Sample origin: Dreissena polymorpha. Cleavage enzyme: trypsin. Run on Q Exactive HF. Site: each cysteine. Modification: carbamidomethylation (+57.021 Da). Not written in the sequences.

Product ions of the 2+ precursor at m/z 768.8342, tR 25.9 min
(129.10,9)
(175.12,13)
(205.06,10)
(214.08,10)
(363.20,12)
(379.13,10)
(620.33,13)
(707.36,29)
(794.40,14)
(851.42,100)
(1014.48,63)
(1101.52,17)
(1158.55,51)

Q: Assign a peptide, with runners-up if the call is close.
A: SSGM[Oxidation]GSYGSSSGLTSR (near certain)

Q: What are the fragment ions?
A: y1 = 175.12; GM[Oxidation] internal = 205.06; b3-H2O = 214.08; y3 = 363.20; b4 = 379.13; y6 = 620.33; y7 = 707.36; y8 = 794.40; y9 = 851.42; y10 = 1014.48; y11 = 1101.52; y12 = 1158.55

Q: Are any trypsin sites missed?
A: No missed sites.

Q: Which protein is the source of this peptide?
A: RRM domain-containing protein (DPMN_109978, A0A9D4KC28), residues 358 to 373.

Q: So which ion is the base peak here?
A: The signal at m/z 851.42 is annotated y9: the last 9 residues (GSSSGLTSR), charge 1+.

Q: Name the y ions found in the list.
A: y1, y3, y6, y7, y8, y9, y10, y11 and y12.